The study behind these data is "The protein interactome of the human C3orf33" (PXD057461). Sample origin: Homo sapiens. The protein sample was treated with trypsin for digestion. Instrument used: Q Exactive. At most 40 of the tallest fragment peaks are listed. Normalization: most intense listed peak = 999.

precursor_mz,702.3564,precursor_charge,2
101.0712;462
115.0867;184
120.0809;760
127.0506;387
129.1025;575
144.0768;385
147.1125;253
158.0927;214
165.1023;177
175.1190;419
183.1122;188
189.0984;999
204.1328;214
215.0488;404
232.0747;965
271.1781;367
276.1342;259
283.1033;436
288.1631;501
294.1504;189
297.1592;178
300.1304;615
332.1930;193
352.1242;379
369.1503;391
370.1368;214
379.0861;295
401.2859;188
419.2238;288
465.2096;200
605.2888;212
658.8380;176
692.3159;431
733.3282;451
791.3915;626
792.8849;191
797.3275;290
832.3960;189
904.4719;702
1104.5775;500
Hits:
- [Carbamidomethyl]-NQSIIVSGESGAGK	less likely, 25%
Observed mass: 1402.698 Da
Fragment ions:
904.4719 y10
791.3915 y9
300.1304 b2
129.1025 y1-H2O
1104.5775 y12
101.0712 immonium Q
283.1033 b2-NH3
692.3159 y8
369.1503 b3-H2O
144.0768 a1
419.2238 y5
147.1125 y1
204.1328 y2
370.1368 b3-NH3
605.2888 y7
332.1930 y4